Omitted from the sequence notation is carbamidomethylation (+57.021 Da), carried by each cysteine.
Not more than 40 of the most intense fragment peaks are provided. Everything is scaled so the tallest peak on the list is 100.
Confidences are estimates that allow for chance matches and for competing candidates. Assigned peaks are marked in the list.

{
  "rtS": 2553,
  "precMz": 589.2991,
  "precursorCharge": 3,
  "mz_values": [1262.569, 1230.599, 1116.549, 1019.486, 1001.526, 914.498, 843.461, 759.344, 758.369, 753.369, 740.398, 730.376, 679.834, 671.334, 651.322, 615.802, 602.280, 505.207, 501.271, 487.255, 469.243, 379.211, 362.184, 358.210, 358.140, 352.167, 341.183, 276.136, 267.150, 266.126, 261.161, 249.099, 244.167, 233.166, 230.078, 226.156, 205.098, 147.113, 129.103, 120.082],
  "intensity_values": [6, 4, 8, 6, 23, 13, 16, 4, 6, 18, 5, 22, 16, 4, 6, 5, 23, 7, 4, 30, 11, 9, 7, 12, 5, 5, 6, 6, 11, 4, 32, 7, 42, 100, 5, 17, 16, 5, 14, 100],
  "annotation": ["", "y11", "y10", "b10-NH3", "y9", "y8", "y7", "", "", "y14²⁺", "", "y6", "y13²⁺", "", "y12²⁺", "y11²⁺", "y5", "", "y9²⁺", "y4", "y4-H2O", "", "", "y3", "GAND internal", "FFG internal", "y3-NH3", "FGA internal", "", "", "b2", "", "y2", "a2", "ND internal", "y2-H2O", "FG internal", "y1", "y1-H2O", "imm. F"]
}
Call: IFFGANDSALKDENPK
Confidence in the match: 0.99
Theoretical neutral mass: 1764.8683 Da
Mass error: +4.1 ppm
Explained intensity: 89%
Cleavages seen: 14 of 15
From protein: Isoamyl acetate-hydrolyzing esterase 1 homolog (IAH1, Q2TAA2)
Position in protein: 84-99
Measured neutral mass: 1764.875 Da

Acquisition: The sample is from Homo sapiens. Fragmentation | HCD.